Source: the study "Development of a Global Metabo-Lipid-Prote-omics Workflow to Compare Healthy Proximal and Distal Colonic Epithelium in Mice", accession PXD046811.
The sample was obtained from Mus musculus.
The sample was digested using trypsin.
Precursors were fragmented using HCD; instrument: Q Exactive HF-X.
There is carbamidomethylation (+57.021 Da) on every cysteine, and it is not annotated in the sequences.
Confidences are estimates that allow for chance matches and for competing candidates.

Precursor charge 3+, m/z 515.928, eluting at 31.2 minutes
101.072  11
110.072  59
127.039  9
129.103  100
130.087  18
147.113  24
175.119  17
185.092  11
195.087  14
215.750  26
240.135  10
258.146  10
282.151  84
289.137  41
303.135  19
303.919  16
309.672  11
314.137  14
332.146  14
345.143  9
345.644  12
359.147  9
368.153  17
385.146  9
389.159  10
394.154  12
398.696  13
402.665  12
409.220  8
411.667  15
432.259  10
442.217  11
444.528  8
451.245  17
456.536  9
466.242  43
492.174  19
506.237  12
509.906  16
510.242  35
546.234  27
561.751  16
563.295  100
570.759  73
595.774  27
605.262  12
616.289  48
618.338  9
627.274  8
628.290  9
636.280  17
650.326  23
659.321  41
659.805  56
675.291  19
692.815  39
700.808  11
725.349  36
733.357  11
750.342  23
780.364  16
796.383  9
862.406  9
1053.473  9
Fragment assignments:
mz,ion
101.072,imm Q
175.119,y1
309.672,y4^2
398.696,b8-NH3^2
432.259,y3
616.289,y10^2
618.338,y4
659.805,y11^2
733.357,y5
796.383,b8-NH3
862.406,y6
What it could be: {"KVSPGSQEDWKER": "99%"}
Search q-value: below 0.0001
Order not fixed by the main ion series: K1-V2, P4-Q7, K11-E12